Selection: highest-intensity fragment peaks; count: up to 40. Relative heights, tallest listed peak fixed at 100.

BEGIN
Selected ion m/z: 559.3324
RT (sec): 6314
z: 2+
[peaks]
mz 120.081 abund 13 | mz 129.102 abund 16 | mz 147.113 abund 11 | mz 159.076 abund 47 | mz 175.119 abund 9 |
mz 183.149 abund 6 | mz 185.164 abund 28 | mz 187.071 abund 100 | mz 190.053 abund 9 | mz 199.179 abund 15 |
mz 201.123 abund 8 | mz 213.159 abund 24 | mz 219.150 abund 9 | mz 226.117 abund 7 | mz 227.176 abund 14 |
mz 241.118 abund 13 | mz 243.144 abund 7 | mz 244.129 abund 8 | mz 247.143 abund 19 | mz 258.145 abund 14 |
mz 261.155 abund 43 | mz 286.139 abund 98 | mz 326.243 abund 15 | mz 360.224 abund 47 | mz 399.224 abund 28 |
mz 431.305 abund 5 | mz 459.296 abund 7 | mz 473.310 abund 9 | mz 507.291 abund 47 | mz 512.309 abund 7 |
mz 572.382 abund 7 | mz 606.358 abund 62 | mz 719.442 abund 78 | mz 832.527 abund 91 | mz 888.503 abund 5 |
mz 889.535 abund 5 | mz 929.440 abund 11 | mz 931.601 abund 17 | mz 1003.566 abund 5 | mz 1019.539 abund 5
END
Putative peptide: DAVLLVFVNK
Estimated confidence: secure
Alternatives: nothing close
Formula: C53H88N12O14; Calculated mass: 1116.6543 Da; Mass error: -3.6 ppm; Intensity explained: 90%; From protein: ADP-ribosylation factor (LOC103163515, A0A8C2LD38); Protein positions: 118-127; Taxon: Cricetulus griseus; Precursor neutral mass: 1116.650 Da
Annotation: 147.11 [y1]; 261.16 [y2]; 360.22 [y3]; 507.29 [y4]; 606.36 [y5]; 719.44 [y6]; 832.53 [y7]; 931.60 [y8]; 187.07 [b2]; 286.14 [b3]; 399.22 [b4]; 512.31 [b5]; 129.10 [y1-H2O]; 243.14 [y2-H2O]; 244.13 [y2-NH3]; 159.08 [a2]; 258.15 [a3]; 185.16 [VL-CO internal]; 199.18 [LL-CO internal]; 213.16 [VL internal]; 219.15 [VF-CO internal]; 227.18 [LL internal]; 247.14 [VF internal]; 326.24 [VLL internal]; 459.30 [LVFV internal]; 473.31 [LLVF internal]; 120.08 [Imm-F]

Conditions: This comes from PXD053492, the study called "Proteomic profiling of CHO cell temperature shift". Species: Cricetulus griseus. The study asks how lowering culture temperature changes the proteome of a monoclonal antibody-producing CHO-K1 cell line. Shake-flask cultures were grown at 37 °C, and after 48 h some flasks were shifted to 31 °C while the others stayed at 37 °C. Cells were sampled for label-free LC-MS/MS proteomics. The sample: strain: CHO-K1 (monoclonal antibody producing); material: cells; medium: SFM-II; treatment: 37 °C (no shift). Digestion protease: trypsin. Measured on Orbitrap Eclipse (HCD).